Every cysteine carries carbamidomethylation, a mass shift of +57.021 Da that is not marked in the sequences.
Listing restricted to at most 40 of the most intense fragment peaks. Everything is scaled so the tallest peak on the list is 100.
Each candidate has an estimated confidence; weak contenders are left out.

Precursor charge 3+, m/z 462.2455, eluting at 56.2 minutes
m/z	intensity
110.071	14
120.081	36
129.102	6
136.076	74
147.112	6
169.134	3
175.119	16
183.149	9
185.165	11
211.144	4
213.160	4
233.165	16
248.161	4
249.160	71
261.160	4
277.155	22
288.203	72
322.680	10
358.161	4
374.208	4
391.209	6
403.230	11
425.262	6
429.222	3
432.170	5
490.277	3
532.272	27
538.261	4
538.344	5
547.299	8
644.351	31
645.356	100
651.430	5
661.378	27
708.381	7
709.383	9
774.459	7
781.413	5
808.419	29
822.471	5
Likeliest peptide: VPIYMHPGFPAR (confidence 0.99)
Mods: none
Molecular formula: C66H97N17O14S
Calculated mass: 1383.7122 Da
Mass error: +1.8 ppm
Share of listed intensity explained: 32%
Cleavages seen: 7 of 11
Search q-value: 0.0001
Species: Dehalobacter restrictus
Explained peaks: 136.076 imm(Y), 120.081 imm(F), 644.351 y6, 175.119 y1, 110.071 imm(H), 322.680 y6^2, 547.299 y5, 391.209 y7^2, 781.413 y7, 432.170 int(YMH), 374.208 int(PIY), 538.261 y9^2, 169.134 a2, 490.277 y4, 429.222 y11^3

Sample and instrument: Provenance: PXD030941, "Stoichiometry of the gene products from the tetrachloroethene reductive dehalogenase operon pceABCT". The sample is from Dehalobacter restrictus. Proteins were subjected to digestion with trypsin. MS instrument: Orbitrap Exploris 480 | fragmentation: HCD.